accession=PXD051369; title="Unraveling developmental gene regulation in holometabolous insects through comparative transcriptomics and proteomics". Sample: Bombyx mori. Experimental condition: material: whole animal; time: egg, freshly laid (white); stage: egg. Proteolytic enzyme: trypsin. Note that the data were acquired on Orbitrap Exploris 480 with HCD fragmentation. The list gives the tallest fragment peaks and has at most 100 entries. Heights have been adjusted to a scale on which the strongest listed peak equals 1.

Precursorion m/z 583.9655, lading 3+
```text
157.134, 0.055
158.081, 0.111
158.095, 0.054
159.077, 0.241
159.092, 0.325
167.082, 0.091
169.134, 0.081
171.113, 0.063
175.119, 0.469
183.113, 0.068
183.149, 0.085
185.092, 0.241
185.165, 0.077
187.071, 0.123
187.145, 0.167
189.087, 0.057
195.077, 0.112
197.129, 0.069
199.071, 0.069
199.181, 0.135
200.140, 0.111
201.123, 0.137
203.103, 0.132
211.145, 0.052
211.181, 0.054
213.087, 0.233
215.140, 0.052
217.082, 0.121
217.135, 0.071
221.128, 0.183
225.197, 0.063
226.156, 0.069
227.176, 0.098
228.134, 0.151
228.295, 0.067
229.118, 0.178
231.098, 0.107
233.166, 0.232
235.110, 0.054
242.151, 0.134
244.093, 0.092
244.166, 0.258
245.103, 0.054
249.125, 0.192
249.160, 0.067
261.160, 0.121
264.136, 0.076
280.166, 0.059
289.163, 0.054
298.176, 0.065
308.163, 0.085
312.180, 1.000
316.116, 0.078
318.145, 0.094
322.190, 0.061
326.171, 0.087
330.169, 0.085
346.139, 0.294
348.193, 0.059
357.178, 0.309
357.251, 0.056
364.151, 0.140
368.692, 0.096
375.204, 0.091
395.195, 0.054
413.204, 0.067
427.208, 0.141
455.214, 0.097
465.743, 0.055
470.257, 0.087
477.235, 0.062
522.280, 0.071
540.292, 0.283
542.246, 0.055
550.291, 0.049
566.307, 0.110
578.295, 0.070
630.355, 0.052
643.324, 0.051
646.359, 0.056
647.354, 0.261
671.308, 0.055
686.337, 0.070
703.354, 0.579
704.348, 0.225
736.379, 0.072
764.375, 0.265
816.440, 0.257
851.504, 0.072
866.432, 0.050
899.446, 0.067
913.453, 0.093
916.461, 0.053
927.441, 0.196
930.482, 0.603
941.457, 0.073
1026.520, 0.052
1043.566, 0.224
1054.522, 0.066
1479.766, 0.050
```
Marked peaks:
y1-NH3	158.095
y1	175.119
a2	203.103
b2-H2O	213.087
b2	231.098
y2	312.180
b3-H2O	326.171
internal TID	330.169
internal DTF-H2O	346.139
internal DTF	364.151
internal FIN	375.204
y3	427.208
y7(2+)	465.743
internal IDTF	477.235
y4-H2O	522.280
y4	540.292
b5-H2O	542.246
p-NH3(3+)	578.295
y5	703.354
y6	816.440
y7-NH3	913.453
y7	930.482
y8	1043.566
Best match: ETIDTFINLYLDHR
Estimated probability: 0.99
Modified residues: none | Elemental formula: C79H120N20O25 | Calculated monoisotopic mass: 1748.8733 Da | Precursor error: +0.8 ppm | Backbone bonds with an ion: 9 of 13 | Source protein: Uncharacterized protein (A0A8R2QZV4) | Position in protein: 306-319 | Residues the ladder does not order: E1-T2, I3-F6